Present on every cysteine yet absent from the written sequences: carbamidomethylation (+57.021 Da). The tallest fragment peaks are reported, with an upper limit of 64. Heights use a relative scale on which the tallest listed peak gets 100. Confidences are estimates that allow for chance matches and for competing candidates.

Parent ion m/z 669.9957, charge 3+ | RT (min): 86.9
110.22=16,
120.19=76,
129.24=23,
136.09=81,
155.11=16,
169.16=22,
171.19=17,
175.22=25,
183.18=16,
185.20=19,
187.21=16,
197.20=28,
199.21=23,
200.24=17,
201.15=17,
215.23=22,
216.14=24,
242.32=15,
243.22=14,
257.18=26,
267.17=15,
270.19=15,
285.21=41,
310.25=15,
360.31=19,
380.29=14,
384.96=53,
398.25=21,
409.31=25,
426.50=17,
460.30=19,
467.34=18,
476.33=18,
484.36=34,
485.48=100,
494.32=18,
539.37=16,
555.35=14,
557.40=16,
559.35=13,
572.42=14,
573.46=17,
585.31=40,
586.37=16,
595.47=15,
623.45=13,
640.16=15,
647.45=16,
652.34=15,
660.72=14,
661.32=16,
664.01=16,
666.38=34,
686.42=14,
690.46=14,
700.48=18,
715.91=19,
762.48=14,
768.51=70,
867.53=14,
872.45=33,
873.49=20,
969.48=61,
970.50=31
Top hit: LQAIMDMDVGAM(+15.99)MTVIPR (0.45); LQAIMDMDVGAMM(+15.99)TVIPR (0.35); LQAIM(+15.99)DMDVGAMMTVIPR (0.10); LQAIMDM(+15.99)DVGAMMTVIPR (0.10)
Observed mass: 2006.965 Da
Annotated peaks for the leading candidate: 175.22 y1, 384.96 y3, 484.36 y4, 585.31 y5, 557.40 b5, 573.46 b11^2+, 409.31 b4-NH3, 539.37 b5-H2O, 285.21 a3, 586.37 y5 M+1

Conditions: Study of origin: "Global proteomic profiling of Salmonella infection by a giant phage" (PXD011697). The sample under study is from Salmonella phage SPN3US. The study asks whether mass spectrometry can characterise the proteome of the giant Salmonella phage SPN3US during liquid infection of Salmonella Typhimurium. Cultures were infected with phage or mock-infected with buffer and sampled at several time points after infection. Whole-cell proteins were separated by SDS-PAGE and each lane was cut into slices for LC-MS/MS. Sample details: material: cells; medium: M9CA medium with glucose. Proteins were cut into peptides with trypsin. The instrument used was Orbitrap Fusion Lumos. Expect fragment mass errors of up to 0.5 m/z.